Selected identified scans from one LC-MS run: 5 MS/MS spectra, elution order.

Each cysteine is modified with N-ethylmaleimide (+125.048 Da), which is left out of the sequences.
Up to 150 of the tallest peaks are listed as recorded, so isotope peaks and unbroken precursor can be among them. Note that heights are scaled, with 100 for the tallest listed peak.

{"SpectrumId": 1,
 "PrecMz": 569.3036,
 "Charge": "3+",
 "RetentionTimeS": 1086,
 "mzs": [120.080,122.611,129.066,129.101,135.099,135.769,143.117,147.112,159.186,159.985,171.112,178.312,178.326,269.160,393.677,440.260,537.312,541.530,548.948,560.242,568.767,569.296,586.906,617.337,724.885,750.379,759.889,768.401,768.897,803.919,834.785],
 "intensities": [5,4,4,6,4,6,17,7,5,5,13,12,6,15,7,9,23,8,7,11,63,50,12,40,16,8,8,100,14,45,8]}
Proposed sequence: VASSQPRPASSTPPPAR
How sure: 90%
Modifications: none
Mass error: -1.0 ppm
From protein: RNase III domain-containing protein (AAT19DRAFT_12885, A0A2T0ACZ2)
Taxon: Rhodotorula toruloides
Measured neutral mass: 1704.889 Da
Annotated peaks:
* 143.117 = a2
* 171.112 = b2
* 269.160 = y5++
* 440.260 = y4
* 537.312 = y5
* 617.337 = y12++
* 724.885 = y14++
* 759.889 = y15-NH3++
* 768.401 = y15++
* 768.897 = y15++ isotope
* 803.919 = y16++

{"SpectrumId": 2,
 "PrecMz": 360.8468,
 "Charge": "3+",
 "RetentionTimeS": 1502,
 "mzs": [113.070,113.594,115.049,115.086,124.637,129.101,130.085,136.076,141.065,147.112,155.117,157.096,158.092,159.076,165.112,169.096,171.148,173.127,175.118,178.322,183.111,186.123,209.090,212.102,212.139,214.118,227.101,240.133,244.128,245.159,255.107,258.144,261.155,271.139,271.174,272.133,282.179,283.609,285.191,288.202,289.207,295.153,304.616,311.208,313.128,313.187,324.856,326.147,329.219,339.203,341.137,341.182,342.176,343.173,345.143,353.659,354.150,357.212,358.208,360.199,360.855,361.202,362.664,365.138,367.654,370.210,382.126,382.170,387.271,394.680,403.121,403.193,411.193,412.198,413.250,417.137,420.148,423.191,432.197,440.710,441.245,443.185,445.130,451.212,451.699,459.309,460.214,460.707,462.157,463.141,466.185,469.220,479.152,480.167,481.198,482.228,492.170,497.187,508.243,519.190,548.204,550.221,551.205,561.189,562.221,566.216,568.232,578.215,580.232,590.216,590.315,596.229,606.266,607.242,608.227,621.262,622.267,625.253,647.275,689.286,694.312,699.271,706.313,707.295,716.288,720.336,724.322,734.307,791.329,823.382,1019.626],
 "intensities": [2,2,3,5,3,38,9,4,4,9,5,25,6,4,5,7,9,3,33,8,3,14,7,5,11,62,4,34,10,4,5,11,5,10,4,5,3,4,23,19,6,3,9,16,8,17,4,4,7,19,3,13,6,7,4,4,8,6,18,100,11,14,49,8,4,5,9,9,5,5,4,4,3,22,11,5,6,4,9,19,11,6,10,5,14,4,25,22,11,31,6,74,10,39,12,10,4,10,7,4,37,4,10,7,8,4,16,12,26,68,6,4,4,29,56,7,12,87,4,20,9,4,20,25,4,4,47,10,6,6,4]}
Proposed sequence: VGTVVGADPNK with an aluminium ion in place of three protons (+23.958 Da) (unlocalised)
How sure: 90%
Measured neutral mass: 1079.519 Da
Annotated peaks:
* 129.101 = a2
* 130.085 = y1-NH3
* 141.065 = int(GT-H2O)
* 147.112 = y1
* 157.096 = b2
* 159.076 = int(GT)
* 212.102 = int(PN)
* 240.133 = b3-H2O
* 244.128 = y2-NH3
* 258.144 = b3
* 261.155 = y2
* 304.616 = y6-NH3++
* 313.128 = y6++
* 329.219 = a4
* 339.203 = b4-H2O
* 341.182 = y3-NH3
* 353.659 = y7-H2O++
* 354.150 = y7-NH3++
* 357.212 = b4
* 358.208 = y3
* 362.664 = y7++
* 403.193 = y8-H2O++
* 412.198 = y8++
* 480.167 = y4-NH3
* 482.228 = y10-H2O++
* 497.187 = y4
* 550.221 = y5-H2O
* 551.205 = y5-NH3
* 568.232 = y5
* 607.242 = y6-H2O
* 608.227 = y6-NH3
* 625.253 = y6
* 706.313 = y7-H2O
* 707.295 = y7-NH3
* 724.322 = y7
* 823.382 = y8

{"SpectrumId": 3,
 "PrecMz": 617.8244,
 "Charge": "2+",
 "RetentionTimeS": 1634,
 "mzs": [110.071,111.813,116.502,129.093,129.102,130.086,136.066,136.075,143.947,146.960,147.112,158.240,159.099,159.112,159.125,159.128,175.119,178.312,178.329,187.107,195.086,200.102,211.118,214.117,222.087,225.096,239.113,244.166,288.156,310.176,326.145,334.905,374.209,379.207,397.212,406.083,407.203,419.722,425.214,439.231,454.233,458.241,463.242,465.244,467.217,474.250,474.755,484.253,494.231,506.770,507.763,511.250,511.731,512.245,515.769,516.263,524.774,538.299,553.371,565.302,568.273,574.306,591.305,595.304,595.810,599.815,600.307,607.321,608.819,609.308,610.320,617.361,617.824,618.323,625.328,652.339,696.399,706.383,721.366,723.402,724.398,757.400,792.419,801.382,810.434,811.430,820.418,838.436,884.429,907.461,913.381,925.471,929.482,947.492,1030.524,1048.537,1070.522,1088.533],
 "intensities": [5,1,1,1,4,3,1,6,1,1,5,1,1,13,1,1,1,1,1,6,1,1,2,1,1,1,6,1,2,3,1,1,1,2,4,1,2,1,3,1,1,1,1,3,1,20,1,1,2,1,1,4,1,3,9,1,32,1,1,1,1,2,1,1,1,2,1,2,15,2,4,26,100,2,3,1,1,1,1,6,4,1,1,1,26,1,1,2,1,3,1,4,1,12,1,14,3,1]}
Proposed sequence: SVTHSLVNSYK
How sure: 99%
Modifications: none
Mass error: -0.9 ppm
Measured neutral mass: 1233.634 Da
Annotated peaks:
* 110.071 = immonium H
* 129.102 = y1-H2O
* 130.086 = y1-NH3
* 136.075 = immonium Y
* 147.112 = y1
* 159.112 = a2
* 187.107 = b2
* 211.118 = int(TH-CO)
* 214.117 = int(VN)
* 225.096 = int(HS)
* 239.113 = int(TH)
* 288.156 = b3
* 310.176 = y2
* 326.145 = int(THS)
* 407.203 = b4-H2O
* 419.722 = b8++
* 425.214 = b4
* 439.231 = int(THSL)
* 454.233 = b9-H2O++
* 463.242 = b9++
* 465.244 = y8-H2O++
* 474.250 = y8++
* 474.755 = y8++ isotope
* 484.253 = a5
* 494.231 = b5-H2O
* 511.250 = y4
* 512.245 = b5
* 515.769 = y9-H2O++
* 516.263 = y9-NH3++
* 524.774 = y9++
* 565.302 = y10-H2O++
* 574.306 = y10++
* 607.321 = b6-H2O
* 608.819 = p-H2O++
* 609.308 = p-NH3++
* 610.320 = y5
* 617.824 = p++
* 618.323 = p++ isotope
* 625.328 = b6
* 706.383 = b7-H2O
* 723.402 = y6
* 792.419 = y7-H2O
* 810.434 = y7
* 838.436 = b8
* 907.461 = b9-H2O
* 925.471 = b9
* 929.482 = y8-H2O
* 947.492 = y8
* 1030.524 = y9-H2O
* 1048.537 = y9
* 1070.522 = b10-H2O
* 1088.533 = b10

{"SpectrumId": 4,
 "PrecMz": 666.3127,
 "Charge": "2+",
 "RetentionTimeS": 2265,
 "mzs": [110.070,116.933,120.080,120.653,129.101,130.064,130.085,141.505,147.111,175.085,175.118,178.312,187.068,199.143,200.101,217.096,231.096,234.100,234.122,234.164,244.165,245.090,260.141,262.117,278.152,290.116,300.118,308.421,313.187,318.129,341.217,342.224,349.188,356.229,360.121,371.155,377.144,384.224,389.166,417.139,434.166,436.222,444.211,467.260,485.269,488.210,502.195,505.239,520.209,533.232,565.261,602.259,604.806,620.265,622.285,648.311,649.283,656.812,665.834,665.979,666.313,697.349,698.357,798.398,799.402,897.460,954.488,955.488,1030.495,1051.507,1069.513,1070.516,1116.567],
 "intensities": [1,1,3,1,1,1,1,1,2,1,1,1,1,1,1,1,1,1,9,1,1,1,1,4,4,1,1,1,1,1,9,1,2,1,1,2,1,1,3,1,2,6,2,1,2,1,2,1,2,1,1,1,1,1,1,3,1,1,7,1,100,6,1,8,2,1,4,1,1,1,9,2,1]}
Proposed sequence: NFDGVTPDGSPPK picked at isotope +1
How sure: 90%
Modifications: none
Measured neutral mass: 1330.611 Da (M+1 peak)
Annotated peaks:
* 120.080 = immonium F
* 129.101 = y1-H2O
* 130.085 = y1-NH3
* 147.111 = y1
* 234.122 = a2
* 244.165 = y2
* 245.090 = b2-NH3
* 262.117 = b2
* 341.217 = y3
* 342.224 = y3 isotope
* 360.121 = b3-NH3
* 371.155 = int(TPDG)
* 377.144 = b3
* 417.139 = b4-NH3
* 434.166 = b4
* 467.260 = y5-H2O
* 485.269 = y5
* 505.239 = a5
* 533.232 = b5
* 656.812 = p-H2O++
* 697.349 = y7
* 698.357 = y7 isotope
* 798.398 = y8
* 799.402 = y8 isotope
* 897.460 = y9
* 954.488 = y10
* 955.488 = y10 isotope
* 1051.507 = y11-H2O
* 1069.513 = y11
* 1070.516 = y11 isotope

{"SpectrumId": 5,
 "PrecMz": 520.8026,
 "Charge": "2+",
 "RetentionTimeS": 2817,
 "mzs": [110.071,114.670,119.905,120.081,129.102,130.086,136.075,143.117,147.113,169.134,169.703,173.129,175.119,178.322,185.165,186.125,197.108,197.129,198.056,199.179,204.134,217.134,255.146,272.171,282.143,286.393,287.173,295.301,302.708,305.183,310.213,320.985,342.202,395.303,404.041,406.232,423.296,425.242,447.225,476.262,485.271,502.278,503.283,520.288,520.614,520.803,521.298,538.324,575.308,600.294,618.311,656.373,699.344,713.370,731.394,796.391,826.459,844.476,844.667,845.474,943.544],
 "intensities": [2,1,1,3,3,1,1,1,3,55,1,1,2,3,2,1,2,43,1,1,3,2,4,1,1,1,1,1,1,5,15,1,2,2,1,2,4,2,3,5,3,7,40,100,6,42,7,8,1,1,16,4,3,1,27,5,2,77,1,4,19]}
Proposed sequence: PVLLDPTTGK
How sure: 99%
Modifications: none
Mass error: -0.7 ppm
Measured neutral mass: 1039.591 Da
Annotated peaks:
* 129.102 = y1-H2O
* 130.086 = y1-NH3
* 147.113 = y1
* 169.134 = a2
* 186.125 = y2-H2O
* 197.129 = b2
* 204.134 = y2
* 287.173 = y3-H2O
* 305.183 = y3
* 310.213 = b3
* 342.202 = int(LLD)
* 395.303 = a4
* 406.232 = y4
* 423.296 = b4
* 485.271 = y5-H2O
* 503.283 = y5
* 520.803 = p++
* 538.324 = b5
* 600.294 = y6-H2O
* 618.311 = y6
* 731.394 = y7
* 844.476 = y8
* 845.474 = y8 isotope
* 943.544 = y9

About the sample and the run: Species listed for the study: Yarrowia lipolytica and Rhodotorula toruloides. Experimental condition: strain: IFO0880; material: cells; method: label-free data-dependent acquisition, Orbitrap Fusion Lumos. The digesting enzyme was trypsin. How were the ions fragmented? By HCD.